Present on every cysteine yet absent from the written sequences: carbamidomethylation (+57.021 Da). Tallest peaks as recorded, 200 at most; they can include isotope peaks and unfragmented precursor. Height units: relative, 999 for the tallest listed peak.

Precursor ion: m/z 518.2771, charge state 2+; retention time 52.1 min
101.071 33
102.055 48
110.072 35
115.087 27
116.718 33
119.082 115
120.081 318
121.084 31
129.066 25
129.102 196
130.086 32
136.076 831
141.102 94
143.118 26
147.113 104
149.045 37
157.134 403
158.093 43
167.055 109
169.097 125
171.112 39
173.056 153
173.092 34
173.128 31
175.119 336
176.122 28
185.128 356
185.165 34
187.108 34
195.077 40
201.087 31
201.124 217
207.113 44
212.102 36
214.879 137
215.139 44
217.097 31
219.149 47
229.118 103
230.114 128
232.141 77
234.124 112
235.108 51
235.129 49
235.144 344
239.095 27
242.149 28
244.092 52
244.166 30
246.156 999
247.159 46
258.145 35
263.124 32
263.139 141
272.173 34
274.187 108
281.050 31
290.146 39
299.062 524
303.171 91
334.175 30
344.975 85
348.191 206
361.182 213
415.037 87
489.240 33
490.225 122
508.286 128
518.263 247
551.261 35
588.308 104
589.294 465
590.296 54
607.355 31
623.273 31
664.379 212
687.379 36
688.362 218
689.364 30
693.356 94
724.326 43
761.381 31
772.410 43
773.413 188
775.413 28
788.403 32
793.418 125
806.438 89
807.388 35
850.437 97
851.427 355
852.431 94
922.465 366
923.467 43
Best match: IAYVVEN[Deamidated]AR
Confidence in the match: 99%
Mods: deamidation on N7; Elemental formula: C46H74N12O15; Calculated mass: 1034.5397 Da; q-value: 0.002
Ions assigned:
ion	m/z
y2	246.156
immonium Y	136.076
y5	589.294
a2	157.134
y8	922.465
b2	185.128
y7	851.427
YV-CO internal	235.144
y1	175.119
y6	688.362
VE-CO internal	201.124
y3	361.182
b3	348.191
YV internal	263.139
y4	490.225
VE internal	229.118
y7 M+1	852.431
y5 M+1	590.296
AY internal	235.108
immonium E	102.055
y2 M+1	247.159
AY-CO internal	207.113
y1-NH3	158.093
y8 M+1	923.467
y6 M+1	689.364
AYV internal	334.175
y1 M+1	176.122

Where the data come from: The sample was digested using trypsin. For these measurements the instrument was Q Exactive HF.